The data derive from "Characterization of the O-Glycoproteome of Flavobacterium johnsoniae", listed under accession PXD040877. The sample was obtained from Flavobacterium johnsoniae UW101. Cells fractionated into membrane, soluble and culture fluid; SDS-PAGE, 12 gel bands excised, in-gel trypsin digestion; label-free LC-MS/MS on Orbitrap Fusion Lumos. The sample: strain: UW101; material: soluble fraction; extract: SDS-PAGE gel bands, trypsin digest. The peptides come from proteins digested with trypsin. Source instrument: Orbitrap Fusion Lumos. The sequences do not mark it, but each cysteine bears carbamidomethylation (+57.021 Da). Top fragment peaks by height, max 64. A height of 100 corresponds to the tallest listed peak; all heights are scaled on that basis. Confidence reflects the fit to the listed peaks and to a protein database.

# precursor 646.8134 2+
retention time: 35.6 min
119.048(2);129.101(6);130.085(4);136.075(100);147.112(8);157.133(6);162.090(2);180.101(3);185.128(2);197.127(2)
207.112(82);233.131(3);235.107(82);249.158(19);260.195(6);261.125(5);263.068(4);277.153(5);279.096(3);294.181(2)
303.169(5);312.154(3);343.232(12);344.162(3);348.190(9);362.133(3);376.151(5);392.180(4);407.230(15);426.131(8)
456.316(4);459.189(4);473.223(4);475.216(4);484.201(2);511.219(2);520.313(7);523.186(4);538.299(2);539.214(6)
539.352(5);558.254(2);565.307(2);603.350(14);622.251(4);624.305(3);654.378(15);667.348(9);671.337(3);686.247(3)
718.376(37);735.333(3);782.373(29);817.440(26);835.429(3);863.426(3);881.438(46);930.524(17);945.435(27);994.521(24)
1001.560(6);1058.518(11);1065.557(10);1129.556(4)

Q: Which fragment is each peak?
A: 147.112 -> y1 +K, 260.195 -> y2 +L, 407.230 -> y3 +M[Oxidation], 520.313 -> y4 +I, 667.348 -> y5 +M[Oxidation], 782.373 -> y6 +D, 945.435 -> y7 +Y, 473.223 -> y7++, 1058.518 -> y8 +L, 1129.556 -> y9 +A, 235.107 -> b2 +YA, 348.190 -> b3 +L, 129.101 -> y1-H2O, 130.085 -> y1-NH3, 343.232 -> y3-CH4SO, 456.316 -> y4-CH4SO, 603.350 -> y5-CH4SO, 718.376 -> y6-CH4SO, 881.438 -> y7-CH4SO, 994.521 -> y8-CH4SO, 1065.557 -> y9-CH4SO, 207.112 -> a2, 157.133 -> int(AL-CO), 185.128 -> int(AL), 233.131 -> int(M[Oxidation]I-CO), 249.158 -> int(LY-CO), 261.125 -> int(M[Oxidation]I), 263.068 -> int(DM[Oxidation]), 277.153 -> int(LY), 279.096 -> int(YD), 376.151 -> int(DM[Oxidation]I), 392.180 -> int(LYD), 426.131 -> int(YDM[Oxidation]), 523.186 -> int(DM[Oxidation]IM[Oxidation]), 539.214 -> int(LYDM[Oxidation]), 136.075 -> Y immonium

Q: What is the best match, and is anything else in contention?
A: YALYDM[Oxidation]IM[Oxidation]LK, 0.99

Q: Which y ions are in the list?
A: y1, y2, y3, y4, y5, y6, y7, y8 and y9.